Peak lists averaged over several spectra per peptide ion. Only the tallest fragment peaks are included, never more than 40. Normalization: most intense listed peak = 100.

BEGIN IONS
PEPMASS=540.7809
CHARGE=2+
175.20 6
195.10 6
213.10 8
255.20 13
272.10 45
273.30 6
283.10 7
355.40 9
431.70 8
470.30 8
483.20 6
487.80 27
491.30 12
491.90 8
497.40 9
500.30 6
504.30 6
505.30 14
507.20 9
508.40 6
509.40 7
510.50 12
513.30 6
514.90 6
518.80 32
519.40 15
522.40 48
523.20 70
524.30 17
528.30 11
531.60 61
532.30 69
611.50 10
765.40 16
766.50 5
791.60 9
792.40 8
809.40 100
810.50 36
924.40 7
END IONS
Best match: RDPNQPTPR, confident, 99%
PTMs: none
Theoretical neutral mass: 1079.5472 Da
Matched intensity: 37%
Backbone bonds with an ion: 5 of 8
Protein match: Ribosome-associated protein oga1 (oga1, O42914)
Location: 54-62
Marked peaks:
| m/z | ion |
|---|---|
| 175.20 | y1 |
| 255.20 | b2-NH3 or y2-NH3 |
| 272.10 | b2 or y2 |
| 470.30 | y4 |
| 483.20 | b4 |
| 531.60 | precursor-H2O++ |
| 809.40 | y7 |
| 810.50 | y7 isotope |
| 924.40 | y8 |

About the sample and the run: Species sampled: Schizosaccharomyces pombe. Precursors were fragmented using CID. Expect fragment mass errors of up to 0.5 m/z.